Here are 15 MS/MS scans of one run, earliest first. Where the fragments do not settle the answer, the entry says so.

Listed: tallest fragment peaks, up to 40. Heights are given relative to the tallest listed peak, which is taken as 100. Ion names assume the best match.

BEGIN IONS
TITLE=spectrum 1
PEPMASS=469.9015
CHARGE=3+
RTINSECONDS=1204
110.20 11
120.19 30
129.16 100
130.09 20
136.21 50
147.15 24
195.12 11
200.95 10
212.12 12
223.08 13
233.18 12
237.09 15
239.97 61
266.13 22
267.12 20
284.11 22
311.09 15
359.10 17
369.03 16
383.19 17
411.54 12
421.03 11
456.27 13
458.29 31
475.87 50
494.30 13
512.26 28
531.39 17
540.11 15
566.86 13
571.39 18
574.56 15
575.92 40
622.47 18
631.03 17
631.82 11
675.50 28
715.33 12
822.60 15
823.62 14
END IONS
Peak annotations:
147.15,y1 +K
284.11,y2 +H
383.19,y3 +V
512.26,y4 +E
675.50,y5 +Y
822.60,y6 +F
475.87,y7++ +K
575.92,y9++ +AE
458.29,b4
129.16,y1-H2O
266.13,y2-H2O
494.30,y4-H2O
311.09,b3-H2O
715.33,b6-H2O
622.47,b10-H2O++
110.20,immonium H
120.19,immonium F
136.21,immonium Y
Peptide: EQAEKFYEVHK [very strong]
Error: -0.3 ppm | Explained intensity: 59% | Observed mass: 1406.683 Da

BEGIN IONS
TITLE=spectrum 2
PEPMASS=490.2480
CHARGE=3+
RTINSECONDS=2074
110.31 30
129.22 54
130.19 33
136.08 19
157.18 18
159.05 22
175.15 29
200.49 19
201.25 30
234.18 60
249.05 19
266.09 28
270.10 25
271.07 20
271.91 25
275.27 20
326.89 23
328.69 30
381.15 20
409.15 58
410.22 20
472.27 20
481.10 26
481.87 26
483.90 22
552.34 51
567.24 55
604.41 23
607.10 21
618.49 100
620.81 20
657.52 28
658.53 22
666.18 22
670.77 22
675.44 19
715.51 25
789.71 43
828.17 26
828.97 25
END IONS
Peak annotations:
234.18,y2 +SK
175.15,y3++ +D
604.41,y5 +VR
675.44,y6 +A
266.09,b2 +HQ
381.15,b3 +D
567.24,b4 +W
618.49,b10++
129.22,y1-H2O
159.05,immonium W
Peptide: HQDWLNAVRDSK [very strong]
Error: +0.2 ppm | Explained intensity: 34% | Observed mass: 1467.722 Da

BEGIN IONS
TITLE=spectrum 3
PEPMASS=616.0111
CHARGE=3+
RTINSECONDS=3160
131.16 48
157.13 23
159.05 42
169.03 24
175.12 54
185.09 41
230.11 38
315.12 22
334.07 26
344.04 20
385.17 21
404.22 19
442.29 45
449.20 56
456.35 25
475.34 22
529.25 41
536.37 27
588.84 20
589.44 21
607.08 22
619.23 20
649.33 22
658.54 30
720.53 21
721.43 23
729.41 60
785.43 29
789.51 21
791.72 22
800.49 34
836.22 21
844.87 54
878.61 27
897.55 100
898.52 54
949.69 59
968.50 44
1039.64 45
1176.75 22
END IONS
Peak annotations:
175.12,y1 +R
385.17,y3 +PI
442.29,y4 +G
529.25,y5 +S
658.54,y6 +E
729.41,y7 +A
800.49,y8 +A
897.55,y9 +P
449.20,y9++
968.50,y10 +A
1039.64,y11 +A
1176.75,y12 +H
588.84,y12++
844.87,y17++
159.05,b2 +SA
230.11,b3 +A
456.35,b5 +LL
404.22,b8++ +LTH
878.61,b9 +A
949.69,b10 +A
475.34,b10++
157.13,y1-H2O
789.51,b8-H2O
131.16,a2
898.52,y9 isotope
Peptide: SAALLLTHAAPAAESGPIR [very strong]
Error: +0.3 ppm | Explained intensity: 74% | Observed mass: 1845.011 Da

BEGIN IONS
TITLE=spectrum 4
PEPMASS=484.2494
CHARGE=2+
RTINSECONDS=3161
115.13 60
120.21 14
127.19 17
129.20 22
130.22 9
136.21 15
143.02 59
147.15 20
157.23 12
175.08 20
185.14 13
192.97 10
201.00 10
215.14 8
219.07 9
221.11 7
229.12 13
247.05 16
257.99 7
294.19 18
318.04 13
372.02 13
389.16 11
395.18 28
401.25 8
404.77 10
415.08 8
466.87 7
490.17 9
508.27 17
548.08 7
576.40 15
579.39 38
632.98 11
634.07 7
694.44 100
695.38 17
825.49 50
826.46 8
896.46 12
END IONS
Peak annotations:
147.15,y1 +K
294.19,y2 +F
395.18,y3 +T
508.27,y4 +L
579.39,y5 +A
694.44,y6 +D
825.49,y7 +M
896.46,y8 +A
143.02,b2 +AA
389.16,b4 +MD
129.20,y1-H2O
115.13,a2
120.21,immonium F
695.38,y6 isotope
826.46,y7 isotope
Peptide: AAMDALTFK [very strong]
Error: -0.2 ppm | Explained intensity: 63% | Observed mass: 966.484 Da

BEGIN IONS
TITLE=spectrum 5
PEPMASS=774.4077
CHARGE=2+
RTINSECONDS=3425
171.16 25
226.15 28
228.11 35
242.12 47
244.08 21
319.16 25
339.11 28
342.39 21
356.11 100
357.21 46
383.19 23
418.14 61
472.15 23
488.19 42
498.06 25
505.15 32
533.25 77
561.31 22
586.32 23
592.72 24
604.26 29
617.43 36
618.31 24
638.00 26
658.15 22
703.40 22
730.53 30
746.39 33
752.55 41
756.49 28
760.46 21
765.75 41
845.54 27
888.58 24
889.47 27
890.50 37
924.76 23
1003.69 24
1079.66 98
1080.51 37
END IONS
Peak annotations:
617.43,y6
730.53,y7 +L
845.54,y8 +D
1079.66,y10 +YA
228.11,b2 +LN
703.40,b6
339.11,b3-NH3
765.75,precursor-H2O++
1080.51,y10 isotope
Peptide: LNQIYADLGVQGEK [strong]
Error: +1.1 ppm | Explained intensity: 26% | Observed mass: 1546.801 Da

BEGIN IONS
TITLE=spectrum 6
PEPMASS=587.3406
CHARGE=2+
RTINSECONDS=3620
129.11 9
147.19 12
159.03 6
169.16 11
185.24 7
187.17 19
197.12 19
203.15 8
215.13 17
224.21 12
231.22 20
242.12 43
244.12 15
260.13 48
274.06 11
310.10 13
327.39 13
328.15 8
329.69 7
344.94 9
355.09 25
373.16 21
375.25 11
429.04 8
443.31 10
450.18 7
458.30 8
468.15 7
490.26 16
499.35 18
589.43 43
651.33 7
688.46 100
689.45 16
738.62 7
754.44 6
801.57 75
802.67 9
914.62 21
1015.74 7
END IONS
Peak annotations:
147.19,y1 +K
375.25,y3 +DI
490.26,y4 +D
589.43,y5 +V
688.46,y6 +V
344.94,y6++
801.57,y7 +I
914.62,y8 +L
1015.74,y9 +T
159.03,b2 +AS
373.16,b4 +TL
129.11,y1-H2O
499.35,y9-H2O++
242.12,b3-H2O or y2-H2O
260.13,b3 or y2
689.45,y6 isotope
802.67,y7 isotope
Peptide: ASTLIVVDDIK [very strong]
Error: +1.2 ppm | Explained intensity: 64% | Observed mass: 1172.667 Da

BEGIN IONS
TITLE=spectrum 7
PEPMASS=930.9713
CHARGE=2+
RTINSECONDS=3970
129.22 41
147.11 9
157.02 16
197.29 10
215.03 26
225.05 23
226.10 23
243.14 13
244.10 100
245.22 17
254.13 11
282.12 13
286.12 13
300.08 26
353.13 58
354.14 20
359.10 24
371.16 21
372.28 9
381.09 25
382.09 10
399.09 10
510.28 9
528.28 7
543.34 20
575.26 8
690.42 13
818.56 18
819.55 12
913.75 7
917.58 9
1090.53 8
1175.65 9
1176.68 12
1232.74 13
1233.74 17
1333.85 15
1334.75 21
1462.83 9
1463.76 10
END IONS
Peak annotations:
147.11,y1 +K
244.10,y2 +P
359.10,y3 +D
543.34,y5 +AI
690.42,y6 +F
818.56,y7 +Q
917.58,y8 +V
1175.65,y11 +GSN
1232.74,y12 +G
1333.85,y13 +T
1462.83,y14 +E
243.14,b2 +EI
300.08,b3 +G
399.09,b4 +V
528.28,b5 +E
129.22,y1-H2O
225.05,b2-H2O
282.12,b3-H2O
381.09,b4-H2O
510.28,b5-H2O
215.03,a2
371.16,a4
226.10,y2-H2O or b2-NH3
819.55,y7 isotope
1463.76,y14 isotope
Peptide: EIGVETGGSNVQFAIDPK [very strong]
Error: +0.8 ppm | Explained intensity: 68% | Observed mass: 1859.928 Da

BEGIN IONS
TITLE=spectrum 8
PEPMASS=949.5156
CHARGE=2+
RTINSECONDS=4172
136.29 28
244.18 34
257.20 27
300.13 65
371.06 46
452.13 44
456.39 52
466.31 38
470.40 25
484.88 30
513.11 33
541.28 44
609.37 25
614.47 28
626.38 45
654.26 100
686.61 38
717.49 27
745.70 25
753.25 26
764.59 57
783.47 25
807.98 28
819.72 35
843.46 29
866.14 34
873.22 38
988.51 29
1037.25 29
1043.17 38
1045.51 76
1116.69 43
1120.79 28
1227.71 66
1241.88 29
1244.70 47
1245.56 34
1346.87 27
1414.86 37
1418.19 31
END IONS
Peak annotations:
244.18,y2 +PK
745.70,y7
873.22,y8 +Q
988.51,y9 +D
1045.51,y10 +G
1116.69,y11 +A
1244.70,y12 +Q
1414.86,y14 +GL
764.59,y15++ +L
300.13,b3 +LAD
371.06,b4 +A
541.28,b6 +LG
654.26,b7 +L
466.31,b5-H2O
626.38,a7
1245.56,y12 isotope
Peptide: LADALGLQAGDQVTLSTPK [very strong]
Error: +0.5 ppm | Explained intensity: 49% | Observed mass: 1897.017 Da

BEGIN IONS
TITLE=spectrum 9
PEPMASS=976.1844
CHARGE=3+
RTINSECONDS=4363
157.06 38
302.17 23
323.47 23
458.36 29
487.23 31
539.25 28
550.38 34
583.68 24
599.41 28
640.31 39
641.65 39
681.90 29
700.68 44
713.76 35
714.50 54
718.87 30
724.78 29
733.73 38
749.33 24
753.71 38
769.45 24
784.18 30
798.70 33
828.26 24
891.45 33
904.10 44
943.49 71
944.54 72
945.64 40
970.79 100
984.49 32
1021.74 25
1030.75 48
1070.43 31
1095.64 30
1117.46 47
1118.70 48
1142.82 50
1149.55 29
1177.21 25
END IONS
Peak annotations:
487.23,y4
943.49,y8
1117.46,y10 +SS
1021.74,y20++
640.31,b6
1070.43,b10
713.76,b14++
798.70,b16++ +VA
157.06,y1-H2O
828.26,y7-H2O
Peptide: LLVKEGDEVSAGQVVATISSPETEAQLR [strong]
Error: +0.6 ppm | Explained intensity: 25% | Observed mass: 2925.531 Da

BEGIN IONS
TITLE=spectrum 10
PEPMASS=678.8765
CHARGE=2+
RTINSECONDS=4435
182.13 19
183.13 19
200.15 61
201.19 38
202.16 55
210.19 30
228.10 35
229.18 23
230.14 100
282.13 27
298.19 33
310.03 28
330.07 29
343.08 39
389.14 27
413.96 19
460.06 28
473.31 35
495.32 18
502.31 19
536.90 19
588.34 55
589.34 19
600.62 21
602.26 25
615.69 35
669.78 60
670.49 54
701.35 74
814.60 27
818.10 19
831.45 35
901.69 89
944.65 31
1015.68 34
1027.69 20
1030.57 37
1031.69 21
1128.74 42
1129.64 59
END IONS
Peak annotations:
473.31,y4
588.34,y5 +D
701.35,y6 +I
814.60,y7 +L
901.69,y8 +S
1030.57,y9 +E
1129.64,y10 +V
228.10,b2 +QV
210.19,b2-H2O
200.15,a2
669.78,precursor-H2O++
589.34,y5 isotope
1031.69,y9 isotope
Peptide: QVVESLIDNALR [very strong]
Error: -1.8 ppm | Explained intensity: 41% | Observed mass: 1355.738 Da

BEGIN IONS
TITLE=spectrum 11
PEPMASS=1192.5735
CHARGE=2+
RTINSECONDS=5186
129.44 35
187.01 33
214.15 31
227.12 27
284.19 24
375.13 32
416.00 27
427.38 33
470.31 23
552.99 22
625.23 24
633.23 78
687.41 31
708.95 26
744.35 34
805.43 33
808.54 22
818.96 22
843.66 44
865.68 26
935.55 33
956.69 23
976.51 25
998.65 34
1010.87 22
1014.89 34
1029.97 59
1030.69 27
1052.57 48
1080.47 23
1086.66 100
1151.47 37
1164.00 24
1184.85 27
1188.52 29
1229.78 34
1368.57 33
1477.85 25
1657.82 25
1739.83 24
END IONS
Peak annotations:
633.23,y7
935.55,y18++
1029.97,y20++ +GM
214.15,b2 +NV
Peptide: NVLGMMPHPENFVDGLVGGTDGK [weak]
Observed mass: 2383.132 Da

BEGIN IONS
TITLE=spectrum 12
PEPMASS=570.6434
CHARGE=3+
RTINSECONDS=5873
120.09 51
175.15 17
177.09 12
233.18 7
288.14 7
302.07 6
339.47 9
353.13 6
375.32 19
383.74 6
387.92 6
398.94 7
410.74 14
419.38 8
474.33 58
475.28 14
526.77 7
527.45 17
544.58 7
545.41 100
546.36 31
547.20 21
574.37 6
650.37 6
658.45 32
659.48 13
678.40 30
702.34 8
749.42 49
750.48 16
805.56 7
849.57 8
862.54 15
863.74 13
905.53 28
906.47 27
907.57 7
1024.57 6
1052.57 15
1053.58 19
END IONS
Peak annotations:
175.15,y1 +R
288.14,y2 +L
474.33,y4 +SV
545.41,y5 +A
658.45,y6 +L
805.56,y7 +F
862.54,y8 +G
419.38,b4
678.40,b6 +QM
749.42,b7 +A
375.32,b7++
905.53,b9 +VG
1052.57,b10 +F
526.77,b10++
650.37,a6
120.09,immonium F
475.28,y4 isotope
546.36,y5 isotope
659.48,y6 isotope
Peptide: (pyro)-QVAHQMAVGFLASVLR [very strong]
Error: +0.0 ppm | Explained intensity: 69% | Observed mass: 1708.908 Da

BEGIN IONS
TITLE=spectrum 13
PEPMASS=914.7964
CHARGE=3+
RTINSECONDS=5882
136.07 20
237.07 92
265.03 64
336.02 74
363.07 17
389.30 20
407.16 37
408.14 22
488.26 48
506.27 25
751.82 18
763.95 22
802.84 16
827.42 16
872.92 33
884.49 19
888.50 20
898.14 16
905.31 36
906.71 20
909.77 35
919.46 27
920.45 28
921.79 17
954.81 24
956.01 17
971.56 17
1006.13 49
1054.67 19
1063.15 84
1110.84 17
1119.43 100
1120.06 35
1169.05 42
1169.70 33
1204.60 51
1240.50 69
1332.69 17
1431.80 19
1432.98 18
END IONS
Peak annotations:
1332.69,y12
1431.80,y13 +V
751.82,y14++ +A
802.84,y15++ +T
919.46,y17++ +AY
954.81,y18++ +A
1119.43,y21++ +INT
1169.05,y22++ +V
1204.60,y23++ +A
265.03,b2 +TY
336.02,b3 +A
407.16,b4 +A
506.27,b5 +V
905.31,b9
1240.50,b12 +AYT
827.42,b16++
888.50,b9-NH3
237.07,a2
136.07,immonium Y
1432.98,y13 isotope
Peptide: TYAAVINTAAYTAVDKAESEVAAAWR [strong]
Error: +0.5 ppm | Explained intensity: 58% | Observed mass: 2741.367 Da

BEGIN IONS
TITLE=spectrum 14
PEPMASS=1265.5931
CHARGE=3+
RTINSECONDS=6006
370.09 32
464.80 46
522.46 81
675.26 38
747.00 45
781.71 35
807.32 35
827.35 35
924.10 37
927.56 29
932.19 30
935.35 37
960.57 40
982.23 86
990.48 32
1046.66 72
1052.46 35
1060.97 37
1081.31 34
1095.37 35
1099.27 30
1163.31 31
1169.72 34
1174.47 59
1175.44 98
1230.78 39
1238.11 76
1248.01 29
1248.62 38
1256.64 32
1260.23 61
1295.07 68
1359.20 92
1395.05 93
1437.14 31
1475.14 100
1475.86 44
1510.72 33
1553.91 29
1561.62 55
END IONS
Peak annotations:
464.80,y8++
522.46,y9++ +D
982.23,y18++
1046.66,y19++ +E
1295.07,y24++
1359.20,y25++ +E
1395.05,y26++ +A
1475.14,y27++ +C(cam)
1510.72,y28++ +A
1175.44,y33+++
675.26,b7
1174.47,y22++ or b33+++
Peptide: VGDGAC(cam)DTAC(cam)AEIQAALETAGLSVLYDDRDERPGAK [strong]
Error: +1.4 ppm | Explained intensity: 45% | Observed mass: 3793.757 Da

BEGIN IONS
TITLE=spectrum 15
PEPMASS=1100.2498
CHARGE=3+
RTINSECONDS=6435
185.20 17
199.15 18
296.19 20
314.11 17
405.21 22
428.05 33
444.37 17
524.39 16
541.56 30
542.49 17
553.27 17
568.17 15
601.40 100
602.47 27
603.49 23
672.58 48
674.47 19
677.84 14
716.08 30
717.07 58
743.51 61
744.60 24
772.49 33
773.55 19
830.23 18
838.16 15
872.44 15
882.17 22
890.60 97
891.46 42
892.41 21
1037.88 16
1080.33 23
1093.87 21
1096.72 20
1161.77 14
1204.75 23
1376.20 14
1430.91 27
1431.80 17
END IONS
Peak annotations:
405.21,y3 +MVR
601.40,y5 +PV
672.58,y6 +A
743.51,y7 +A
890.60,y8 +F
1430.91,y13
716.08,y13++
772.49,y14++ +I
830.23,y15++ +D
314.11,b3 +VLT
1161.77,b11
872.44,y8-H2O
296.19,b3-H2O
524.39,b5-H2O
185.20,a2
602.47,y5 isotope
744.60,y7 isotope
891.46,y8 isotope
1431.80,y13 isotope
Peptide: VLTLDLHAGQIQGFFDIPTDNLFAAPVMVR [strong]
Error: +1.7 ppm | Explained intensity: 58% | Observed mass: 3297.728 Da

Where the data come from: Material from Methylorubrum extorquens PA1 was analysed. Sample details: strain: PA1; material: bacterial cells. Cleavage enzyme: trypsin. Tandem mass spectra were obtained on Orbitrap Fusion by means of HCD fragmentation. Fragment tolerance: 0.5 m/z.